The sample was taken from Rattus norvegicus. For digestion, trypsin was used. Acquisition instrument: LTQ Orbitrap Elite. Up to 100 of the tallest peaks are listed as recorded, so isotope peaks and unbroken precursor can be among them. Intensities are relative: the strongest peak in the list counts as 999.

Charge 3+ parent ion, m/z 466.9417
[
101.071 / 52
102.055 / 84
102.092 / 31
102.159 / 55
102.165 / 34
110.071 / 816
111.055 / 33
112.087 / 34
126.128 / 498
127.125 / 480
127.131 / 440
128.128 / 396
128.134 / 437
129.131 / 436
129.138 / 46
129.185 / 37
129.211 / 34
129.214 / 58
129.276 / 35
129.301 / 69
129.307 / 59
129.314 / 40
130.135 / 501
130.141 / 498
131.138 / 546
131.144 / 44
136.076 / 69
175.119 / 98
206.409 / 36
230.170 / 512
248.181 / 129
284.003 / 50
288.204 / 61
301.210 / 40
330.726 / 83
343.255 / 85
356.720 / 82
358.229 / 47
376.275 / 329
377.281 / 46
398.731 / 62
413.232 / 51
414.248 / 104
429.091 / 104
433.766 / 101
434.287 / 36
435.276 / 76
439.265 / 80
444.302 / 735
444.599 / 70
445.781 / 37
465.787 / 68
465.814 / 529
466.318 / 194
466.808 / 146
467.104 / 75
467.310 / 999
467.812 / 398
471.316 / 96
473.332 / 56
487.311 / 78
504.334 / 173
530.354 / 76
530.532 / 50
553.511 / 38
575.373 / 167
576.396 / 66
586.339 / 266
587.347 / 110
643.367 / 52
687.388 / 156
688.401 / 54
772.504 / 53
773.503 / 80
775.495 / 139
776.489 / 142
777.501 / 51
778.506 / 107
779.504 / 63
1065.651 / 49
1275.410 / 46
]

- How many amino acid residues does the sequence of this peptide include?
  8 residues in total.

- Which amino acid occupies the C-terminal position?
  Lysine, i.e. K.

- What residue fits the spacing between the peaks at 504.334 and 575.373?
  The match is alanine (A): gap 71.039, residue mass 71.037.

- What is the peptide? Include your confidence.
  [+229.1629]-LQDTHAQK[+229.1629]
Confidence: very high, 99%

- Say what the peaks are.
  - 101.071: immonium Q
- 110.071: immonium H
- 126.128: reporter ion
- 127.125: reporter ion
- 127.131: reporter ion
- 128.128: reporter ion
- 128.134: reporter ion
- 129.131: reporter ion
- 129.138: reporter ion
- 130.135: reporter ion
- 130.141: reporter ion
- 131.138: reporter ion
- 131.144: reporter ion
- 230.170: cleaved tag
- 343.255: b1
- 356.720: y4^2
- 376.275: y1
- 377.281: y1 M+1
- 398.731: y5-17^2
- 471.316: b2
- 487.311: y2-17
- 504.334: y2
- 575.373: y3
- 586.339: b3
- 587.347: b3 M+1
- 687.388: b4

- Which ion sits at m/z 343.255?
  What appears at m/z 343.255 is b1, namely the first residue (L), charge 1+.